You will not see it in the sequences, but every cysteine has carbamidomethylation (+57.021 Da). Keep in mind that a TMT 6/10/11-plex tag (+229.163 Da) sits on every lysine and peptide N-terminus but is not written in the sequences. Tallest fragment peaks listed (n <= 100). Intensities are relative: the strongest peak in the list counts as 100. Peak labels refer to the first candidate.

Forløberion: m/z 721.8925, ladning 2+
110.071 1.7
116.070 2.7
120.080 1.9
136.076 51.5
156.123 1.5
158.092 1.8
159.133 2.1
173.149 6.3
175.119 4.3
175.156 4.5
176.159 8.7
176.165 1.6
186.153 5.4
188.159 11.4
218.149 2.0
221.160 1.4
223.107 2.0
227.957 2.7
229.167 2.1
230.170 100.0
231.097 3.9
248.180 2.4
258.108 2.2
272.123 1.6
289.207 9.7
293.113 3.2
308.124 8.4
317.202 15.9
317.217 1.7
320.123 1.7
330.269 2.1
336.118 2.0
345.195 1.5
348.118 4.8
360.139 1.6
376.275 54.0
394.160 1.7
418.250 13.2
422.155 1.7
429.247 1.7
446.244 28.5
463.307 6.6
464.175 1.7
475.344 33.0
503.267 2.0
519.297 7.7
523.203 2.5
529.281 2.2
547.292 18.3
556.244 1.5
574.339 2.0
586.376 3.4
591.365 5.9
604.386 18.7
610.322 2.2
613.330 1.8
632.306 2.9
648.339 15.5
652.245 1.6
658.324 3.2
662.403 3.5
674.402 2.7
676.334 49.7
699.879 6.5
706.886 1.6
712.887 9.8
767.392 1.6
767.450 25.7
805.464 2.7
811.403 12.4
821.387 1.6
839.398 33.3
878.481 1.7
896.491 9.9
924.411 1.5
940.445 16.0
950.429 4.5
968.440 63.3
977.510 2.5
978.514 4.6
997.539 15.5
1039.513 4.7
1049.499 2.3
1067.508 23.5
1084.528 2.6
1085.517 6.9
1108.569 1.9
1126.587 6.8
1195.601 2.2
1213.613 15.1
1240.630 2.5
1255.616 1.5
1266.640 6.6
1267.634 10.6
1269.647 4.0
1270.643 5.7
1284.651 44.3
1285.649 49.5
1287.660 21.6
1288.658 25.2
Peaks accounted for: immonium Y = 136.08, cleaved tag = 230.17, int ET = 231.10, a(1) = 289.21, int EY = 293.11, b(1) = 317.20, int ETE = 360.14, y(1) = 376.28, int TEY = 394.16, a(2) = 418.25, int EYE = 422.16, b(2) = 446.24, y(2) = 475.34, a(3) = 519.30, int ETEY = 523.20, b(3)-H2O = 529.28, b(3) = 547.29, y(3)-H2O = 586.38, y(3) = 604.39, a(4) = 648.34, b(4)-H2O = 658.32, b(4) = 676.33, precursor-H2O²⁺ = 712.89, y(4) = 767.45, a(5) = 811.40, b(5)-H2O = 821.39, b(5) = 839.40, y(5)-H2O = 878.48, y(5) = 896.49, a(6) = 940.45, b(6)-H2O = 950.43, b(6) = 968.44, y(6) = 997.54, a(7) = 1039.51, b(7)-H2O = 1049.50, b(7) = 1067.51, y(7)-H2O = 1108.57, y(7) = 1126.59
Proposed sequence: SETEYEVK, probability 0.99
Modifications: only the fixed ones
Molecular formula: C58[13C]8H105N11[15N]2O22
Theoretical neutral mass: 1441.7706 Da
Share of listed intensity explained: 66%
Protein: Isoleucine--tRNA ligase, cytoplasmic (IleRS, Q8MSW0)
Protein's organism: Drosophila melanogaster
Stretches of unproven order: none

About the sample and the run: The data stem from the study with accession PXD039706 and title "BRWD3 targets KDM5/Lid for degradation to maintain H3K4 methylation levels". The specimen is from Drosophila melanogaster. Conditions of this sample: material: embryos; time: 18-24 h after egg laying; extract: anti-HA immunoprecipitation; mixed conditions: BRWD3-HA IP and Oregon-R control IP, 3 replicates each. The digestion used trypsin. Instrument used: Orbitrap Fusion. Fragmentation used: HCD.